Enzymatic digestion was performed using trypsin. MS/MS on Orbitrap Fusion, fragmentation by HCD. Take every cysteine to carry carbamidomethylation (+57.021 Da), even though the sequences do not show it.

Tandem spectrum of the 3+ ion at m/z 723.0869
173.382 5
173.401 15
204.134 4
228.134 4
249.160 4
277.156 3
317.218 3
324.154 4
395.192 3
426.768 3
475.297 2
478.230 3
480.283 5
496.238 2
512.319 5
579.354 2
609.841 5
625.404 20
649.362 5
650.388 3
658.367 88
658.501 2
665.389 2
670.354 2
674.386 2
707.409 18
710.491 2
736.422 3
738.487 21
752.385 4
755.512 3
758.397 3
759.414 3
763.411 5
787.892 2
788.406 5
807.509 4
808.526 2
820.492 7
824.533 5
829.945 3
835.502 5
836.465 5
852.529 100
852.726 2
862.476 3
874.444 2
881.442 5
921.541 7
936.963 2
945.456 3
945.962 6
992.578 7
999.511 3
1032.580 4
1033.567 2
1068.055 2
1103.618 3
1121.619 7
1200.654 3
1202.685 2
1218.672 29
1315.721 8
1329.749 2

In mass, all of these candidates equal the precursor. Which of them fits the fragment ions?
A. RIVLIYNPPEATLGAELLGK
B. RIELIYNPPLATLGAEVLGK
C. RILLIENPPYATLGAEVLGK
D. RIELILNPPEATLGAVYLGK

Choice D (RIELILNPPEATLGAVYLGK).

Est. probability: 99%
Interpreted peaks: 204.134 (y2), 317.218 (y3), 480.283 (y4), 579.354 (y5), 650.388 (y6), 707.409 (y7), 820.492 (y8), 921.541 (y9), 992.578 (y10), 1121.619 (y11), 1218.672 (y12), 609.841 (y12^2+), 1315.721 (y13), 658.367 (y13^2+), 512.319 (b4), 625.404 (b5), 738.487 (b6), 852.529 (b7), 426.768 (b7^2+), 475.297 (b8^2+), 674.386 (b12^2+), 1103.618 (y11-18), 1200.654 (y12-18), 649.362 (y13-18^2+), 763.411 (y15-17^2+), 835.502 (b7-17), 1329.749 (b12-18), 710.491 (a6), 824.533 (a7), 228.134 (int LN), 249.160 (int YL-28), 277.156 (int YL), 324.154 (int PPE), 395.192 (int PPEA), 496.238 (int PPEAT)